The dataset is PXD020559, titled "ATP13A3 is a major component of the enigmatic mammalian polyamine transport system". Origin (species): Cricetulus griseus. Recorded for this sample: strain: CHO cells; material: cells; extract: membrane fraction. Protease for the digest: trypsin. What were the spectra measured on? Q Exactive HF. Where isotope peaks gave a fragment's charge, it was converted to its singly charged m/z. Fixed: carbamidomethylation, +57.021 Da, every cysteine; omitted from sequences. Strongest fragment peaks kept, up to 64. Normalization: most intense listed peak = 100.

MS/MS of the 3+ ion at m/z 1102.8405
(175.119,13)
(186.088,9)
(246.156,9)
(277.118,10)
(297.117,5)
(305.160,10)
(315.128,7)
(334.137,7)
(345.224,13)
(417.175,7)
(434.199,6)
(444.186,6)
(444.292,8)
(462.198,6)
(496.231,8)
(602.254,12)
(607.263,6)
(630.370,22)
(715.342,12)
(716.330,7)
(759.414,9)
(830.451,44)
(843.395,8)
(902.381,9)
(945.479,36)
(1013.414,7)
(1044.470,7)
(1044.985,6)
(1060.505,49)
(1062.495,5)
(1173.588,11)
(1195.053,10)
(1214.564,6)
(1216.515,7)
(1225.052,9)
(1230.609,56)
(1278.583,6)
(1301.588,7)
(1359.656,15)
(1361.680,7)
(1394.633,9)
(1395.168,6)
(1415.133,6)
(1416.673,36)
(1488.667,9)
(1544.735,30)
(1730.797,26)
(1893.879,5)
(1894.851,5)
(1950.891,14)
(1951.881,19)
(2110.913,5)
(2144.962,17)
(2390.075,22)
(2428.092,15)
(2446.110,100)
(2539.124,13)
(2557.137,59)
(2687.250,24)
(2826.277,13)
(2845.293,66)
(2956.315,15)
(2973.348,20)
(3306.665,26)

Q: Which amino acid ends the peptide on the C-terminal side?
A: The residue is arginine (R).

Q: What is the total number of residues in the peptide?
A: It contains 33 residues.

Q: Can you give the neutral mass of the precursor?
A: 3305.500 Da [(m/z − 1.00728) × 3].

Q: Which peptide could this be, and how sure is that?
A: GGAFEGTLQGPFGHGYGEGAGEGIDDAEWVVAR
Certainty: high

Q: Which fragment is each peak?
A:
175.119  y1
246.156  y2
345.224  y3
444.292  y4
630.370  y5
759.414  y6
830.451  y7
945.479  y8
1060.505  y9
1173.588  y10
1230.609  y11
1359.656  y12
1416.673  y13
1544.735  y15
1730.797  y17
1950.891  y19
1044.470  y20(2+)
2144.962  y21
1195.053  y23(2+)
2446.110  y24
2687.250  y26
2845.293  y28
186.088  b3
462.198  b5
2428.092  y24-H2O
2557.137  y25-NH3
1278.583  y25-H2O(2+)
444.186  b5-H2O
602.254  b7-H2O
715.342  b8-H2O
843.395  b9-H2O
277.118  int(FE)
315.128  int(GEGA)
334.137  int(FEG)
496.231  int(PFGHG)
1951.881  y19 isotope

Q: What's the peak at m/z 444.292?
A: The m/z 444.292 peak is y4, meaning the last 4 residues (VVAR), charge 1+.

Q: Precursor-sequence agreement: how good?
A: By calculation the m/z is 1102.8411, which means an error of -0.5 ppm.